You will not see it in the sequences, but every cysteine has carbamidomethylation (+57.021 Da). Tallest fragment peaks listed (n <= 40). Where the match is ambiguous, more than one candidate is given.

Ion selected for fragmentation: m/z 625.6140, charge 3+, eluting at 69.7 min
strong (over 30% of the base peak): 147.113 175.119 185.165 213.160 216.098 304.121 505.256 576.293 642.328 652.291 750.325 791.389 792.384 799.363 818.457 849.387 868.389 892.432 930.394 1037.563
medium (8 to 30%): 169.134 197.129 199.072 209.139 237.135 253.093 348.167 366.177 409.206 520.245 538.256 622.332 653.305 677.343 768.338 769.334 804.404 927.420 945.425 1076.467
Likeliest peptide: YIHDLSSEMFNEFDK (prob. 0.99)
Mods: none
Formula: C84H119N19O28S
Calculated mass: 1873.8193 Da
Precursor mass error: +0.5 ppm
Backbone bonds with an ion: 7 of 14
Residues whose order the peaks leave open: Y1-L5, S6-E8, F13-D14
Peak labels: {"147.113": "y1", "366.177": "int. IHD", "409.206": "y3", "520.245": "y4-H2O", "538.256": "y4", "642.328": "b5", "652.291": "y5", "799.363": "y6", "927.420": "b8-H2O", "930.394": "y7", "945.425": "b8", "1076.467": "b9"}

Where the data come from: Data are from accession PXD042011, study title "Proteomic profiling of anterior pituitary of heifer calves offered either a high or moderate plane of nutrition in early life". This one is from Bos taurus. The sample: material: anterior pituitary; time: 21 weeks of age. Peptides were produced with trypsin as the protease. Instrument: Q Exactive HF, HCD.